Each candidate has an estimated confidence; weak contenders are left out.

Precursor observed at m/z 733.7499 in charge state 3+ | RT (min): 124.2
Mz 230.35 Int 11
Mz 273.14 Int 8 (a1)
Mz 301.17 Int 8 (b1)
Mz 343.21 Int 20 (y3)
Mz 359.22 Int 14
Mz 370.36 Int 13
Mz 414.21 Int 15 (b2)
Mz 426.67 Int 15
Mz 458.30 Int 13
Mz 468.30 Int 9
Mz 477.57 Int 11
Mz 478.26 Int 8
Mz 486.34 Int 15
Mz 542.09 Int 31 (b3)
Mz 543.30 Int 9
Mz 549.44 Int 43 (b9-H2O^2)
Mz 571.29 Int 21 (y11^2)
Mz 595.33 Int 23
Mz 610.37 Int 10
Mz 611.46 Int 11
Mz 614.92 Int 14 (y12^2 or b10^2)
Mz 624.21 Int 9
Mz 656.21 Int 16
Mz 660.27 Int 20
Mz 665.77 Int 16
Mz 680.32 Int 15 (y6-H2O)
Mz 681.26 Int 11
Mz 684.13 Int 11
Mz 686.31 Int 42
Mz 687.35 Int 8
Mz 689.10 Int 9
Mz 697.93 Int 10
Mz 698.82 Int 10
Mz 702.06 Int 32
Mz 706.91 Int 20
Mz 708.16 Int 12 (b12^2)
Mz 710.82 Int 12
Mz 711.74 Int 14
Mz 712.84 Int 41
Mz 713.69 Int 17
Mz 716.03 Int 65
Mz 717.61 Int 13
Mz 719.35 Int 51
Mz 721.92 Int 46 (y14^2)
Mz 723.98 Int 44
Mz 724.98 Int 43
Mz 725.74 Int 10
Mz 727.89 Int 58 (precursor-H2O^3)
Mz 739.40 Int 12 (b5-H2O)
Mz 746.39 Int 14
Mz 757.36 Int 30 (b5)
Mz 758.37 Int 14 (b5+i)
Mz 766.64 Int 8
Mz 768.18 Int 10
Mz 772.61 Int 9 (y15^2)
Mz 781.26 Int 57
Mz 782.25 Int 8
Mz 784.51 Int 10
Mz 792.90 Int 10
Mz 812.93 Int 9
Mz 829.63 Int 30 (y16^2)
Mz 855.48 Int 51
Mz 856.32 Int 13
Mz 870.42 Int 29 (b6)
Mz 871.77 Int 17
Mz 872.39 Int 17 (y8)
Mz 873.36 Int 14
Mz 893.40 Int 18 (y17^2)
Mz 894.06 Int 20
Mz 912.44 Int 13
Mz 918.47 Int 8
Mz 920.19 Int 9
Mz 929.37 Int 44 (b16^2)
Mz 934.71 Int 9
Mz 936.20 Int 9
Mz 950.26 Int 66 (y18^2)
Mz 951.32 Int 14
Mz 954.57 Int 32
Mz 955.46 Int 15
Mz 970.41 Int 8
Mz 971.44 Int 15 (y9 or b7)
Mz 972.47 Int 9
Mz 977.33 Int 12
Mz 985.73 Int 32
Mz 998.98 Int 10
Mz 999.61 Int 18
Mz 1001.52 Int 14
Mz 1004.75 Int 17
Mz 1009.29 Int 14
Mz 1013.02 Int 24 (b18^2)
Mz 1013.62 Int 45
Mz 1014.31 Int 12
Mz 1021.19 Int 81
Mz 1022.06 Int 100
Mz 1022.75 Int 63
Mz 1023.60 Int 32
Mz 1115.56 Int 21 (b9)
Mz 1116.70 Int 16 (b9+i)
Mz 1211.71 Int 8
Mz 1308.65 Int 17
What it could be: {"(tmt)-ALQNTITSGIVSSAQRPAR": 0.99}
Mods: a TMT 6/10/11-plex tag on the N-terminus; Calculated monoisotopic mass: 2198.2334 Da; Error: -2.5 ppm; Backbone bonds with an ion: 12 of 18; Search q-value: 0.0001; Specificity: one end was not made by the enzyme; Residues the ladder does not order: T7-S8, I10-V11, S13-R16, P17-A18

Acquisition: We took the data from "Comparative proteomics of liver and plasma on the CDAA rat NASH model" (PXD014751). The sample was obtained from Rattus norvegicus. Conditions of this sample: strain: Han Wistar (RjHan:WI); time: 12 weeks on diet; diet: CDAA and CSAA animals mixed in one TMT plex. The protease here was trypsin. Acquisition details: instrument Orbitrap Fusion Lumos, fragmentation CID. Low-resolution MS/MS; allow 0.5 m/z on fragment masses.